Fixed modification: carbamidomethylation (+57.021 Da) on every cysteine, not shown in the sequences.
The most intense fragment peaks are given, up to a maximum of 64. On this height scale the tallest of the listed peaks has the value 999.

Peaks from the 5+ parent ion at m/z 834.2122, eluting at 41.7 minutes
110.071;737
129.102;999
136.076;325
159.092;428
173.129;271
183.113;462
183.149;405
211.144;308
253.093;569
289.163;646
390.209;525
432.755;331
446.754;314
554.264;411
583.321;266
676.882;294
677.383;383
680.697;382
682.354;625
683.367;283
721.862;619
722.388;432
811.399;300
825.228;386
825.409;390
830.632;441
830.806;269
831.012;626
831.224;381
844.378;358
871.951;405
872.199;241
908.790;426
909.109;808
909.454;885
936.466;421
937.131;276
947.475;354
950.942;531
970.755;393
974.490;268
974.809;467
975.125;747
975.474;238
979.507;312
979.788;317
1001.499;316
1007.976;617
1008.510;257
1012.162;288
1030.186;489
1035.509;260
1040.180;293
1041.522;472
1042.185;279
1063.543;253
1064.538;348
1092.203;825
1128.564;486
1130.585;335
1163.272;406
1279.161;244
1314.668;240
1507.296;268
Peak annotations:
| m/z | ion |
|---|---|
| 289.16 | y2 +NR |
| 844.38 | y14 2+ |
| 950.94 | y16 2+ +NV |
| 908.79 | y24 3+ |
| 1030.19 | y27 3+ +SYN |
| 1092.20 | y29 3+ +SV |
| 253.09 | b2 +HD |
| 554.26 | b5 +TSL |
| 682.35 | b6 +K |
| 390.21 | b7 2+ +P |
| 446.75 | b8 2+ +I |
| 979.51 | b9 +S |
| 583.32 | b11 2+ +VS |
| 721.86 | b13 2+ +YN |
| 680.70 | b19 3+ |
| 947.48 | b18-NH3 2+ |
| 830.63 | prec-NH3 5+ |
| 110.07 | H immonium |
| 136.08 | Y immonium |
Potential peptides: {"HDTSLKPISVSYNPATAKEIINVGHSFHVNFEDNDNR as its M+1 isotope": 0.80, "HDTSLKPISVSYNPATAKEIIN[Deamidated]VGHSFHVNFEDNDNR": 0.05}
The extra dalton could be deamidation or an isotope peak.
Protein's organism: Homo sapiens
Precursor neutral mass: 4166.025 Da (M+1 peak)

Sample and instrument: Species of origin: Homo sapiens. The proteins had been digested by trypsin. Which fragmentation method? HCD.